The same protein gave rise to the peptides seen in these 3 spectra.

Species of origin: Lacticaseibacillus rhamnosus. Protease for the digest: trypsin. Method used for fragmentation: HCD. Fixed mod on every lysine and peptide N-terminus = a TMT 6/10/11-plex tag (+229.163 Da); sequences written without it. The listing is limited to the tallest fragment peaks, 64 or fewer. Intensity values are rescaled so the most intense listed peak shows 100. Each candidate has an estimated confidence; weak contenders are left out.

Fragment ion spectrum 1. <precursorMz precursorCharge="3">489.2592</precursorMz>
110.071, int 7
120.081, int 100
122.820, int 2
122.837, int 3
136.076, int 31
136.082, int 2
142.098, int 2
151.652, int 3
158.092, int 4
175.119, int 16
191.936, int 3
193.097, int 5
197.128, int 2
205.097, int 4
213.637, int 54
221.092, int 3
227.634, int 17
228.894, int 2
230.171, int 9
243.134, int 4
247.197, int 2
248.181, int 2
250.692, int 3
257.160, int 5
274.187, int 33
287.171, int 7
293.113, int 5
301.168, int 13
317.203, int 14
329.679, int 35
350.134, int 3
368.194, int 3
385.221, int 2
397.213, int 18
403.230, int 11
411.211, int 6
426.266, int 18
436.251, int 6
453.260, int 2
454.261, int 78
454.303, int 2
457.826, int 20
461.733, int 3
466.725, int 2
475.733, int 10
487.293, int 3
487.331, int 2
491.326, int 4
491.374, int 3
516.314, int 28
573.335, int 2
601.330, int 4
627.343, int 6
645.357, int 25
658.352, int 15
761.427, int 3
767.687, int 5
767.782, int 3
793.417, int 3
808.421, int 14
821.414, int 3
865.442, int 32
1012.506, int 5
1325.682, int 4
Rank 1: SHFGYEIEVR (prob. 99%)
Matched peaks: 175.119 (y1); 274.187 (y2); 403.230 (y3); 516.314 (y4); 645.357 (y5); 808.421 (y6); 865.442 (y7); 1012.506 (y8); 317.203 (b1); 454.261 (b2); 227.634 (b2++); 601.330 (b3); 301.168 (b3++); 658.352 (b4); 329.679 (b4++); 821.414 (b5); 411.211 (b5++); 475.733 (b6++); 158.092 (y1-NH3); 257.160 (y2-NH3); 385.221 (y3-H2O); 627.343 (y5-H2O); 436.251 (b2-H2O); 466.725 (b6-H2O++); 426.266 (a2); 573.335 (a3); 793.417 (a5); 193.097 (internal GY-CO); 205.097 (internal FG); 221.092 (internal GY); 243.134 (internal EI); 293.113 (internal YE); 350.134 (internal GYE); 110.071 (H immonium); 120.081 (F immonium); 136.076 (Y immonium); 230.171 (whole tag)

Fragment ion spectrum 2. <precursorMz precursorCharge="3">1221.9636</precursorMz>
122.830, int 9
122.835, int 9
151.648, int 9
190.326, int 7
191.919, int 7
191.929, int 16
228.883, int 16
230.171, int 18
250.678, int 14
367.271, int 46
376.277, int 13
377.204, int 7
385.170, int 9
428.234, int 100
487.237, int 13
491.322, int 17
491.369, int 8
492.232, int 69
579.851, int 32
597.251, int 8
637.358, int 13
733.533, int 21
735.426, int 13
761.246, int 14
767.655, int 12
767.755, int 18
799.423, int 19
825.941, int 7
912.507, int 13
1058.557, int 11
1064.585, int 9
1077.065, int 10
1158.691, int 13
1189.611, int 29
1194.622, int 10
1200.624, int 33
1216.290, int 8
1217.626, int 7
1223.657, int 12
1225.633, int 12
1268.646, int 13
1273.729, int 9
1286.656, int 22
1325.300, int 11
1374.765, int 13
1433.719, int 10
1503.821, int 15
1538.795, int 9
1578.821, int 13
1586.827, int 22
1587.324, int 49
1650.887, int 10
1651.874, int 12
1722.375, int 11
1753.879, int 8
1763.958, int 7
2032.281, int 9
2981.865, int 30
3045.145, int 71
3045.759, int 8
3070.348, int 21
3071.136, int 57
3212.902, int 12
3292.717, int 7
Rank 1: M[Oxidation]DPPILTDSAPEGTTELFETDYFDKK (prob. 99%)
Matched peaks: 376.277 (y1); 733.533 (y2); 367.271 (y2++); 1158.691 (y5); 579.851 (y5++); 1273.729 (y6); 637.358 (y6++); 1374.765 (y7); 1503.821 (y8); 1650.887 (y9); 825.941 (y9++); 1763.958 (y10); 1189.611 (y16++); 1268.646 (y18++); 1586.827 (y24++); 377.204 (b1); 492.232 (b2); 799.423 (b5); 912.507 (b6); 1286.656 (b10); 428.234 (b2-CH4SO); 735.426 (b5-CH4SO); 1064.585 (b8-CH4SO); 1200.624 (precursor-CH4SO+++); 1216.290 (precursor-NH3+++); 385.170 (internal SAPE); 230.171 (whole tag); 1587.324 (y24++ isotope)

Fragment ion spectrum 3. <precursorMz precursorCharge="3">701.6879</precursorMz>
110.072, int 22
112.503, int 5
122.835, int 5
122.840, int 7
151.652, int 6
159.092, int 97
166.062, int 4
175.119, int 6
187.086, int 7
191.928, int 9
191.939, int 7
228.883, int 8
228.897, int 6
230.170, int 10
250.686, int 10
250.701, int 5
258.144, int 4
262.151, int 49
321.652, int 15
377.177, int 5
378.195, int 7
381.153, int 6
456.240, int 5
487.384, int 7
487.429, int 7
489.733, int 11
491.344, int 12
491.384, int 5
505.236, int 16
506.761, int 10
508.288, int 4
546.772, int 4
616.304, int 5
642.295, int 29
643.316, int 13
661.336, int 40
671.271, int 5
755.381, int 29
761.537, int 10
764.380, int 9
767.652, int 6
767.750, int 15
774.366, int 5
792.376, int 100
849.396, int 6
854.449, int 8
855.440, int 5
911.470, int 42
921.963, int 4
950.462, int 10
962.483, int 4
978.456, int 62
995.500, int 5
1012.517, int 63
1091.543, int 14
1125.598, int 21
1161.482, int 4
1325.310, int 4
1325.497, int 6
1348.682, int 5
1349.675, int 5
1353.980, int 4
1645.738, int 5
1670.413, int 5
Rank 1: QESSMWITGVIHQDSR (prob. 99%)
Matched peaks: 175.119 (y1); 262.151 (y2); 377.177 (y3); 505.236 (y4); 642.295 (y5); 321.652 (y5++); 755.381 (y6); 378.195 (y6++); 854.449 (y7); 911.470 (y8); 456.240 (y8++); 1012.517 (y9); 506.761 (y9++); 1125.598 (y10); 661.336 (b4); 792.376 (b5); 978.456 (b6); 1091.543 (b7); 1348.682 (b10); 995.500 (y9-NH3); 774.366 (b5-H2O); 764.380 (a5); 950.462 (a6); 258.144 (internal TGV); 381.153 (internal HQD); 110.072 (H immonium); 159.092 (W immonium); 230.170 (whole tag); 1349.675 (b10 isotope)

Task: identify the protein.
Asparagine--tRNA ligase (asnS, A0AAP8J2M5).

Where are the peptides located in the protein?
QESSMWITGVIHQDSR (67-82), SHFGYEIEVR (83-92), MDPPILTDSAPEGTTELFETDYFDKK (154-179).

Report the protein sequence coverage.
Residues covered: 52; residues in the protein: 432; coverage: 12%.